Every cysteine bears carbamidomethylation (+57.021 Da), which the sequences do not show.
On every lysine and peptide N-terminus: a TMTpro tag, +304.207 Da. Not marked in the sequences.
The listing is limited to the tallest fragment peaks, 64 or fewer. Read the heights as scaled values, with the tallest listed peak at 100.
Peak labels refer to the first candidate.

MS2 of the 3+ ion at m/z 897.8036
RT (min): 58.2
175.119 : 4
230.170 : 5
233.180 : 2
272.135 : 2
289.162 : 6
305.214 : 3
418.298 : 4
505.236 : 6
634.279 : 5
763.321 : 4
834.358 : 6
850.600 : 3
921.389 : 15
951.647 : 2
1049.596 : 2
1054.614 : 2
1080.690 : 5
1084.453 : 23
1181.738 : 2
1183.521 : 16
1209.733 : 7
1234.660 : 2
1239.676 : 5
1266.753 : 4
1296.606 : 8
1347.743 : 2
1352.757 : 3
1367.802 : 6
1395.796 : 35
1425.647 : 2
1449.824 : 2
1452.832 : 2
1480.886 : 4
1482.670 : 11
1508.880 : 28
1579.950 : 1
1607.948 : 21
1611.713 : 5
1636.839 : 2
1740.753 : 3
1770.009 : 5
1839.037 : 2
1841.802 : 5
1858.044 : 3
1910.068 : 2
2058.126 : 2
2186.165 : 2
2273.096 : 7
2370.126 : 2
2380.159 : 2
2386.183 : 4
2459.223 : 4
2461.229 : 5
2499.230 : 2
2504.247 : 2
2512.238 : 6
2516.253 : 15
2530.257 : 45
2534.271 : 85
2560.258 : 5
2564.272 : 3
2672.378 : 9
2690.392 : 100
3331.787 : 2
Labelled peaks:
| m/z | ion |
|---|---|
| 1395.80 | b7 |
| 1508.88 | b8 |
| 1084.45 | y9 |
| 1607.95 | b9 |
| 1183.52 | y10 |
| 921.39 | y8 |
| 1482.67 | y13 |
| 1296.61 | y11 |
| 1209.73 | b5 |
| 1367.80 | a7 |
| 289.16 | y2 |
| 834.36 | y7 |
| 505.24 | y4 |
| 634.28 | y5 |
| 1611.71 | y14 |
| 1080.69 | b4 |
| 1841.80 | y16 |
| 1480.89 | a8 |
| 418.30 | b1 |
| 175.12 | y1 |
| 763.32 | y6 |
| 1266.75 | b6 |
| 1740.75 | y15 |
| 850.60 | b2 |
| 1858.04 | b11 |
| 305.21 | cleaved tag |
| 2058.13 | b13 |
| 1425.65 | y12 |
| 272.14 | y2-17 |
| 1181.74 | a5 |
| 951.65 | b3 |
| 1579.95 | a9 |
Proposed peptide: LKTEEGEIVYSAEESENR
Chance of being right: 0.99
Modified residues: only the fixed ones | Elemental formula: C103[13C]14H189N25[15N]4O42 | Monoisotopic mass: 2690.3896 Da | Error: -0.2 ppm | Backbone bonds with an ion: 16 of 17 | Measured neutral mass: 2690.389 Da | Stretches of unproven order: S15-E16

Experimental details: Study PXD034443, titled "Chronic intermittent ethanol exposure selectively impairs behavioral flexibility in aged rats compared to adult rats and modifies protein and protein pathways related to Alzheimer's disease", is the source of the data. Source organism: Rattus norvegicus. Recorded for this sample: material: hippocampus; time: young adult (8 weeks old at start); tmt mix: ethanol gavage and water gavage rats; fraction: 18. Digestion enzyme: trypsin. The mass spectrometer was Q Exactive HF.